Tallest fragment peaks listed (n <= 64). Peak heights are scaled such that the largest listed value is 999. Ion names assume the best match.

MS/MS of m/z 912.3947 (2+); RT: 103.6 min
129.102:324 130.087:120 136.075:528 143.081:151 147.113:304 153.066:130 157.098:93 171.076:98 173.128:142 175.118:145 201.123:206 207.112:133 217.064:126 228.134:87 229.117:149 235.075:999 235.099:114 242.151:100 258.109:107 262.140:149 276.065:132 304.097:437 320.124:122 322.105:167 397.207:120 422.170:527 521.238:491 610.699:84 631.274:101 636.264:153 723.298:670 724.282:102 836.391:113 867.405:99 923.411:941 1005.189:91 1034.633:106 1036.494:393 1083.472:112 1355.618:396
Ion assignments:
ion	m/z
y1 +K	147.113
y2 +D	262.140
y3 +C(+57.02)	422.170
y4 +V	521.238
y5 +D	636.264
y6 +S	723.298
y8 +SL	923.411
y9 +I	1036.494
y12 +GDF	1355.618
b2 +M(+15.99)S	235.075
b3 +S	322.105
y1-H2O	129.102
y1-NH3	130.087
b2-CH4SO	171.076
b2-H2O	217.064
b3-CH4SO	258.109
b3-H2O	304.097
b10-H2O	1083.472
internal IS-CO	173.128
internal IS	201.123
internal C(+57.02)D	276.065
internal FGD	320.124
Matches:
1) M(+15.99)SSFGDFISLSDVC(+57.02)DK (confident)
Modifications: oxidation on M1 and carbamidomethylation on C14 | Theoretical neutral mass: 1822.7754 Da | Precursor error: -0.3 ppm | Intensity explained: 74% | Bond coverage: 11 of 15

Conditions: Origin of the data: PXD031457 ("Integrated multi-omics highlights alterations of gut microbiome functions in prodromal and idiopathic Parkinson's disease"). Fecal proteins reduced (DTT), alkylated (iodoacetamide), SP3 bead clean-up, trypsin digestion, two peptide elution fractions; nanoLC on Acclaim PepMap C18 coupled via TriVersa NanoMate to Q Exactive HF, full MS 350-1550 m/z at 120,000 resolution, label-free. Sample conditions: organism: human gut metagenome; material: feces. The digestion used trypsin. The mass spectrometer was Q Exactive HF.